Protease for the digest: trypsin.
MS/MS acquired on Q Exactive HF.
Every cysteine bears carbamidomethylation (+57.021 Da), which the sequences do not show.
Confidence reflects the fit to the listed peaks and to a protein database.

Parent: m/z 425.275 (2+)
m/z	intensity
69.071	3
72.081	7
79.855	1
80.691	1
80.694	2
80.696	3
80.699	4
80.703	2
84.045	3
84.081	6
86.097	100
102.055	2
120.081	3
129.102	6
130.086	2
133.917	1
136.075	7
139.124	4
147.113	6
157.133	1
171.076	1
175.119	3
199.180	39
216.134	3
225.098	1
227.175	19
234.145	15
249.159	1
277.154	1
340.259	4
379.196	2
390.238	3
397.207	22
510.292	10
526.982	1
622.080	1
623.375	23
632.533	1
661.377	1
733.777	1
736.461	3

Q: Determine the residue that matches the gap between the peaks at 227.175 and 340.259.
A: The gap amounts to 113.084; the matching residue is leucine or isoleucine (L/I) at residue mass 113.084.

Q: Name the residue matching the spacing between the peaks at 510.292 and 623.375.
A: The distance between the peaks is 113.083, which fits the residue mass of leucine or isoleucine (L/I), 113.084.

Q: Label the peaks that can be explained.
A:
| m/z | ion |
|---|---|
| 147.113 | y1 |
| 234.145 | y2 |
| 397.207 | y3 |
| 510.292 | y4 |
| 623.375 | y5 |
| 736.461 | y6 |
| 227.175 | b2 |
| 340.259 | b3 |
| 129.102 | y1-H2O |
| 130.086 | y1-NH3 |
| 216.134 | y2-H2O |
| 379.196 | y3-H2O |
| 199.180 | a2 |
| 249.159 | internal LY-CO |
| 277.154 | internal LY |
| 390.238 | internal LLY |
| 84.081 | imm(K-NH3) |
| 86.097 | imm(L/I) |
| 136.075 | imm(Y) |

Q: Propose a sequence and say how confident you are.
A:
1) IILLYSK (prob. 95%)

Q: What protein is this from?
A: TPM domain-containing protein (G4VT07), residues 146 to 152 (other genes whose proteins hold it: 2).